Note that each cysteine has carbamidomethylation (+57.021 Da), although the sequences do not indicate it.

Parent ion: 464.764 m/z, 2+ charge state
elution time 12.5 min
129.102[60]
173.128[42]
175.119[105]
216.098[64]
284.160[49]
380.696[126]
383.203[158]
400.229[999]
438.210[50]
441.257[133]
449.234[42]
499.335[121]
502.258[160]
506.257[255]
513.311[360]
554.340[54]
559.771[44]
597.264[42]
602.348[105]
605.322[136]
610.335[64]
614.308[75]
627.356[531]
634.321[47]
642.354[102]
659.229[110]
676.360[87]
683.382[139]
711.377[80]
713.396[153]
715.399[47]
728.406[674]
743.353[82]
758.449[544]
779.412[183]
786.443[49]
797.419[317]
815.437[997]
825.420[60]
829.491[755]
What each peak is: 175.119 y1 +R, 400.229 y4 +PAG, 513.311 y5 +L, 627.356 y6 +N, 728.406 y7 +T, 815.437 y8 +S, 383.203 y4-NH3, 610.335 y6-NH3, 711.377 y7-NH3, 797.419 y8-H2O, 284.160 b3-H2O, 173.128 a2, 216.098 int. TN
ID: LSTNLPAGR
Confidence: very high, 99%
Modified residues: none
Chemical formula: C39H69N13O13
Theoretical neutral mass: 927.5138 Da
Backbone bonds with an ion: 6 of 8
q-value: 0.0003
Protein: Alpha-glucan water dikinase-like N-terminal Ig-like domain-containing protein (PPAR00522_LOCUS11356, A0A7S0UXU7)
Neutral mass: 927.513 Da

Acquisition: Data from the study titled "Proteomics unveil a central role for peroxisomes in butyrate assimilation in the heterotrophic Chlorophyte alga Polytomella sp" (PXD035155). Sample source (organism): Polytomella sp. SAG 198.80. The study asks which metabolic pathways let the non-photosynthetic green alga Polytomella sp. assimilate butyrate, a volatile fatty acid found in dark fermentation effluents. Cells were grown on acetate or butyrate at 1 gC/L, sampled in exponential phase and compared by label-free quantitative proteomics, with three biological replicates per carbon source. Proteolysis was carried out with trypsin. Acquisition instrument: Q Exactive HF.